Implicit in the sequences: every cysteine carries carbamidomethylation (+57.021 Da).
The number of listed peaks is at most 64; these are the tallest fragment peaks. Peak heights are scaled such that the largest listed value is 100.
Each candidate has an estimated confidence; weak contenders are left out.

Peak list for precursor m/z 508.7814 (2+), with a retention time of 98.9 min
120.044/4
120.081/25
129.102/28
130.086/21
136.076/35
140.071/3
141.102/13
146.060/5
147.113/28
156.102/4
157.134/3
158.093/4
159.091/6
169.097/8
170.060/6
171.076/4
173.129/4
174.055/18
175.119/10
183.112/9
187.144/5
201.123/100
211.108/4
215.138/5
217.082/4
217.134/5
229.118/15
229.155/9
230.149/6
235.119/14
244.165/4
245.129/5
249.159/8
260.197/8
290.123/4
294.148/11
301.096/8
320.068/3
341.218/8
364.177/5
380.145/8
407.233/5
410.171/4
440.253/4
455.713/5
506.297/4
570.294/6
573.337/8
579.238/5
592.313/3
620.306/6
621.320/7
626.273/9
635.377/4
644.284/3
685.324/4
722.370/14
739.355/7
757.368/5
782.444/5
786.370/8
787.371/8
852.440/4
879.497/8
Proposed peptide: HPFFDLLK (confidence 99%)
Molecular formula: C51H73N11O11 | Calculated monoisotopic mass: 1015.5491 Da | Precursor error: -0.8 ppm | Share of listed intensity explained: 31% | Backbone bonds with an ion: 6 of 7 | Measured neutral mass: 1015.548 Da | Order not fixed by the main ion series: F4-D5
Identified fragments: {"y1": 147.113, "y1-H2O": 129.102, "imm F": 120.081, "y1-NH3": 130.086, "b2": 235.119, "b5-H2O": 626.273, "y7": 879.497, "y2": 260.197, "b6-H2O": 739.355, "int. PFFDL": 620.306, "b3-H2O": 364.177, "b6": 757.368, "y6": 782.444, "y5": 635.377, "int. FFD": 410.171, "b7-H2O": 852.440, "y7++": 440.253, "b5": 644.284}

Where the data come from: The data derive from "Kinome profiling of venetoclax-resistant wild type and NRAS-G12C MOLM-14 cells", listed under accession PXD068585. Sample origin: Homo sapiens. Sample details: strain: MOLM-14; material: cells; genotype: NRAS G12C; extract: multiplexed kinase inhibitor bead enrichment. The proteins were cleaved with trypsin. Fragmentation: HCD; instrument: Q Exactive HF.